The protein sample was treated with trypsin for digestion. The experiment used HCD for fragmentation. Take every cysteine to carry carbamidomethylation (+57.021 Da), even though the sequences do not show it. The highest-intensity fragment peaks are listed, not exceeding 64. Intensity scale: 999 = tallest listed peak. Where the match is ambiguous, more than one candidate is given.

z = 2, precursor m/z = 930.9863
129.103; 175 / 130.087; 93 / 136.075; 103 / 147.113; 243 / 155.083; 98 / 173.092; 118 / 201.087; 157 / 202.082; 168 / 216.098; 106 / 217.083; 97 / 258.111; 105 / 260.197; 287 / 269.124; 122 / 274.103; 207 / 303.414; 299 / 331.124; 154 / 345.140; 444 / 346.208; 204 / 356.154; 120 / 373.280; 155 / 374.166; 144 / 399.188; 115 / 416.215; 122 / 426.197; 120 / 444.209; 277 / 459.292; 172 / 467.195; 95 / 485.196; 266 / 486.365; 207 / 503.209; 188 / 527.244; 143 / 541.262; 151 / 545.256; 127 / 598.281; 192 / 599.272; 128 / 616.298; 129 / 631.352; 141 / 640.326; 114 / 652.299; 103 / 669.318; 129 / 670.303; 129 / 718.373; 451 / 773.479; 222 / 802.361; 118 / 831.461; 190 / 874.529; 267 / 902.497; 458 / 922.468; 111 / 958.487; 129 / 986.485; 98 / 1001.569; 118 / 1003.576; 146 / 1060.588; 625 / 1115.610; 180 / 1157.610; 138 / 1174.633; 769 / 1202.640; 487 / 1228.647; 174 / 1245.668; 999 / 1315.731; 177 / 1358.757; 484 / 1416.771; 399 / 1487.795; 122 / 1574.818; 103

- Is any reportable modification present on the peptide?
  No, none.

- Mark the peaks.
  [(129.103, "y1-H2O"), (130.087, "y1-NH3"), (147.113, "y1"), (155.083, "b2-H2O"), (173.092, "b2"), (201.087, "int AE"), (202.082, "int NS"), (216.098, "int TN"), (217.083, "int SE"), (260.197, "y2"), (269.124, "b3-H2O"), (331.124, "int NSE"), (356.154, "b4-H2O"), (373.280, "y3"), (374.166, "b4"), (444.209, "int NSEL"), (485.196, "b5-H2O"), (486.365, "y4"), (503.209, "b5"), (598.281, "b6-H2O"), (599.272, "b6-NH3"), (616.298, "b6"), (669.318, "b7-H2O"), (670.303, "b7-NH3"), (773.479, "y7"), (874.529, "y8"), (922.468, "prec-NH3^2"), (1003.576, "y9"), (1060.588, "y10"), (1157.610, "y11-NH3"), (1174.633, "y11"), (1228.647, "y12-NH3"), (1245.668, "y12"), (1358.757, "y13"), (1487.795, "y14"), (1574.818, "y15")]

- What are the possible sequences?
  * ATNSELANGETSAELIIK: confident, 99%

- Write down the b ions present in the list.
  b2, b4, b5 and b6.

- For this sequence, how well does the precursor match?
  m/z (calc) = 930.9811; error = +5.6 ppm.